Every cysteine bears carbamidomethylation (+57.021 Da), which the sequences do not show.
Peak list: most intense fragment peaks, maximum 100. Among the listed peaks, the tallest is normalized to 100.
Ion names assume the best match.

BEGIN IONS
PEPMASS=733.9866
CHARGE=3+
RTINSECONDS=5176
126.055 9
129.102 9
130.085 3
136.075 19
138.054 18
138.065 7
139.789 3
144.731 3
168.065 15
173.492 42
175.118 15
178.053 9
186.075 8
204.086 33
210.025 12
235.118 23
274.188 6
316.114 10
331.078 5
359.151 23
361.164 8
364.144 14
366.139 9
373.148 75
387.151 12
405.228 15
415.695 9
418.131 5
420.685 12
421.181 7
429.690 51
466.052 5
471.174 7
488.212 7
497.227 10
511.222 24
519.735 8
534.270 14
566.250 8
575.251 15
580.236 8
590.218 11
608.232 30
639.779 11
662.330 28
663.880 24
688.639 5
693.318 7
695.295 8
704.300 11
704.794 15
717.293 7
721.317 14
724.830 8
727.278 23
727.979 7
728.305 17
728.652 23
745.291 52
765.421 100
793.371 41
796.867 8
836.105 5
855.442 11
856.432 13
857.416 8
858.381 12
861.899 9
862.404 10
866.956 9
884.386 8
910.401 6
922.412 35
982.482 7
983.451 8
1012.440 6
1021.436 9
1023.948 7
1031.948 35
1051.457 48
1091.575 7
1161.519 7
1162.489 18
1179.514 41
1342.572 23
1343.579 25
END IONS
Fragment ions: 175.118 = y1, 274.188 = y2, 405.228 = y3, 534.270 = y4, 662.330 = y5, 793.371 = y6, 922.412 = y7, 1051.457 = y8, 1179.514 = y9, 1342.572 = y10, 796.867 = y12^2+, 1031.948 = y16^2+, 235.118 = b2, 608.232 = b5, 745.291 = b6, 373.148 = b6^2+, 858.381 = b7, 429.690 = b7^2+, 1021.436 = b8, 511.222 = b8^2+, 575.251 = b9^2+, 639.779 = b10^2+, 704.300 = b11^2+, 1162.489 = y9-NH3, 590.218 = b5-H2O, 727.278 = b6-H2O, 364.144 = b6-H2O^2+, 420.685 = b7-H2O^2+, 566.250 = b9-H2O^2+, 695.295 = b11-H2O^2+, 580.236 = a5, 717.293 = a6, 727.979 = prec-H2O^3+, 728.305 = prec-NH3^3+, 387.151 = int(QEE), 471.174 = int(PEED), 721.317 = int(PEEDHL), 136.075 = imm(Y), 1343.579 = y10 13C
Candidate sequences:
1) HPEEDHLYQEEMQEMVR - 99%
Molecular formula: C92H138N26O33S2
Theoretical neutral mass: 2198.9361 Da
Mass error: +0.8 ppm
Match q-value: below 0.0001
Protein: Nitric oxide synthase, inducible (Nos2, P29477)
Position in protein: 1012-1028
Species: Mus musculus
Measured neutral mass: 2198.938 Da

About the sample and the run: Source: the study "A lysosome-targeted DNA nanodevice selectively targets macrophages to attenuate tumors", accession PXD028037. Source organism: Mus musculus. The proteins had been digested by trypsin. Precursors were fragmented using HCD; instrument: Orbitrap Fusion Lumos.